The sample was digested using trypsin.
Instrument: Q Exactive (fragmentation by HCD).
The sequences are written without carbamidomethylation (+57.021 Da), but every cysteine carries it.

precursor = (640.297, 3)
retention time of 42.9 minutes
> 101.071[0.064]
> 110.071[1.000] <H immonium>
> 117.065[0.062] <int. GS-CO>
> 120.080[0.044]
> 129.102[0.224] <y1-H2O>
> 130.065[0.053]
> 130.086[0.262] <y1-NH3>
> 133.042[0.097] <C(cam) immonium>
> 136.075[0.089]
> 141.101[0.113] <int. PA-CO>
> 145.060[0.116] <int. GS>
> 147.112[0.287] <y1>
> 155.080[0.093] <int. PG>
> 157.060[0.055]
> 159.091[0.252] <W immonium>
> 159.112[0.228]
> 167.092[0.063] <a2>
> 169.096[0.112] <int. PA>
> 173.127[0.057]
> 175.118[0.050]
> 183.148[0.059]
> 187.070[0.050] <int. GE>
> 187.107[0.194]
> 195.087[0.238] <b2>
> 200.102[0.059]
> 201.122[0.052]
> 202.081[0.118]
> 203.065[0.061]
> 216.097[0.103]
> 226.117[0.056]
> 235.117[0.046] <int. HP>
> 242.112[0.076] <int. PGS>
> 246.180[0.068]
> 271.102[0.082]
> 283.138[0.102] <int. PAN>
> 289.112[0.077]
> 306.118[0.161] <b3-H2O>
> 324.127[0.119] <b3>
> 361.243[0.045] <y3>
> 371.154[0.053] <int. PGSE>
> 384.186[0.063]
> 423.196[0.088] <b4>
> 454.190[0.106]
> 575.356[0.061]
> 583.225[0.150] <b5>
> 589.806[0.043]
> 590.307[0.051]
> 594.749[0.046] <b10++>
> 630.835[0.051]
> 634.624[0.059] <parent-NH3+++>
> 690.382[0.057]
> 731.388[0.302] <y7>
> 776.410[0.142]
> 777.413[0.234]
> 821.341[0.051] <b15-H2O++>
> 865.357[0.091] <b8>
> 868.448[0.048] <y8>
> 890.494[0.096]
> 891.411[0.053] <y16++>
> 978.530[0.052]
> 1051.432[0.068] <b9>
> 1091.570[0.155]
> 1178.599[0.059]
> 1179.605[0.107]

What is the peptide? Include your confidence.
HGEVCPANWHPGSETIK
How sure: 99%

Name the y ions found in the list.
y1, y3, y7, y8 and y16.